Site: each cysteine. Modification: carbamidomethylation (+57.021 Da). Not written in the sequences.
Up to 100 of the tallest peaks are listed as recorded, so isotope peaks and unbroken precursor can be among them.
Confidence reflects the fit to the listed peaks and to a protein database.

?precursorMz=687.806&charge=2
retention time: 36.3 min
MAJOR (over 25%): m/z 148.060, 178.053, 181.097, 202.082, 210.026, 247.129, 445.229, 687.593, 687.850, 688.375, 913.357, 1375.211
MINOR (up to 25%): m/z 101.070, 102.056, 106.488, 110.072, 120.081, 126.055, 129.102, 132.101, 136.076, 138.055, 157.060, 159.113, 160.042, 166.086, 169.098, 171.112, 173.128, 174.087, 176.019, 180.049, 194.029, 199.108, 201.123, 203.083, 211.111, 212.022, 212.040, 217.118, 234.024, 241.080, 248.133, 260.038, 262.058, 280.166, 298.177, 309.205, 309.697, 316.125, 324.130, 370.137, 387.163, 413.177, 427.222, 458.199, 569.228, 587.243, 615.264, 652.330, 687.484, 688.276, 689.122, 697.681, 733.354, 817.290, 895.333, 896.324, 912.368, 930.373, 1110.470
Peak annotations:
mz,ion
102.056,imm. E
148.060,y1
174.087,a2
202.082,b2
203.083,b2 isotope
247.129,y2
248.133,y2 isotope
280.166,PTV-H2O internal
298.177,PTV internal
316.125,b3
370.137,b4-NH3
387.163,b4
427.222,y4-H2O
445.229,y4
458.199,b5
569.228,b6-H2O
587.243,b6
817.290,b8
912.368,b9-H2O
913.357,b9-NH3
930.373,b9
1110.470,b11-H2O
Sequence: NSNAAEDDLPTVE
Conf.: 99%
PTMs: none
Elemental formula: C55H87N15O26
Bond coverage: 9 of 12
Protein match: Coagulation factor XIII A chain (F13A1, P00488)
Location: 19-31
Neutral mass: 1373.597 Da

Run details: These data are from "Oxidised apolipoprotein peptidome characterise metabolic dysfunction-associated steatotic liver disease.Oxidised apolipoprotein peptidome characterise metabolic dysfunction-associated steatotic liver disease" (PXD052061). The sample was obtained from Homo sapiens. Recorded for this sample: material: serum. The peptides were measured without protease digestion. Analysis was carried out on Q Exactive.